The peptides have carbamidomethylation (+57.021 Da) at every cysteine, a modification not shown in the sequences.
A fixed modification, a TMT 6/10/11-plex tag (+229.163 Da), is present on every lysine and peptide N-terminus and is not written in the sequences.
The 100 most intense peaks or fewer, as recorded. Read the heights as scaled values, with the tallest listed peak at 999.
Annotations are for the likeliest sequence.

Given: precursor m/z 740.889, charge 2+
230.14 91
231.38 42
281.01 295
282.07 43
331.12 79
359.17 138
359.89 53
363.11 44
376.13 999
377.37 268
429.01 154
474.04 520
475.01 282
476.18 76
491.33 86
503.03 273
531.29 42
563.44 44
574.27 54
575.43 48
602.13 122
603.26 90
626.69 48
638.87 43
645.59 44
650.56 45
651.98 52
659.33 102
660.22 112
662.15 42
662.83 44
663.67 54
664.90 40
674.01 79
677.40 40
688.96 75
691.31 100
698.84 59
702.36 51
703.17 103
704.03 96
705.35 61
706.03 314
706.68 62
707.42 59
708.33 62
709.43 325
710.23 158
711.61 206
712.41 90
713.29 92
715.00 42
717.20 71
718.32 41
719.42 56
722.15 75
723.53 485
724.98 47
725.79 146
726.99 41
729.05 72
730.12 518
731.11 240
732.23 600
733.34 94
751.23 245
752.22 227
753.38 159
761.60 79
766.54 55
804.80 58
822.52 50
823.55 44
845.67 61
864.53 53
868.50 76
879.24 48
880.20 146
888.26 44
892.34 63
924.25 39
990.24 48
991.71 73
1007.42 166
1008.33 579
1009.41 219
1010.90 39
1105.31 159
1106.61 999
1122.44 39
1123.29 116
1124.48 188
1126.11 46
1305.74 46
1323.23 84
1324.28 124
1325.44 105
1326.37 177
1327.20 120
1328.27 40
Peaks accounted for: {"376.13": "y1 +K", "751.23": "y4 +PYD", "879.24": "y6 +GA", "1007.42": "y8 +GA", "1122.44": "y9 +D", "474.04": "b2 +ED", "602.13": "b4 +GA", "730.12": "b6 +GA", "990.24": "b8 +PY", "1105.31": "b9 +D", "331.12": "a1", "503.03": "a3", "359.17": "b1 or y1-17", "731.11": "b6 isotope"}
Call: EDGAGAPYDK (high, 99%)
PTMs: only the fixed ones | Theoretical neutral mass: 1479.7611 Da | Intensity explained: 26% | Backbone bonds with an ion: 6 of 9 | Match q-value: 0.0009 | Source protein: Ras-related GTP-binding protein D (Rragd, Q7TT45) | Position in protein: 353-362 | Precursor neutral mass: 1479.763 Da | Stretches of unproven order: G3-A4, G5-A6, P7-Y8

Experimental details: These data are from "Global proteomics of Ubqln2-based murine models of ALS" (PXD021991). The study covers Homo sapiens and Mus musculus. The study asks how loss or mutation of the proteasome shuttle UBQLN2, linked to familial ALS/FTD, changes the proteome of mouse neural tissue. This dataset is one TMT10-plex of hippocampus from Ubqln2 knockout and wild-type littermate male mice. It was split into 12 high-pH reversed-phase fractions, each analysed by SPS-MS3. Cleaved with trypsin. Tandem mass spectra were obtained by CID. Fragment tolerance: 0.5 m/z.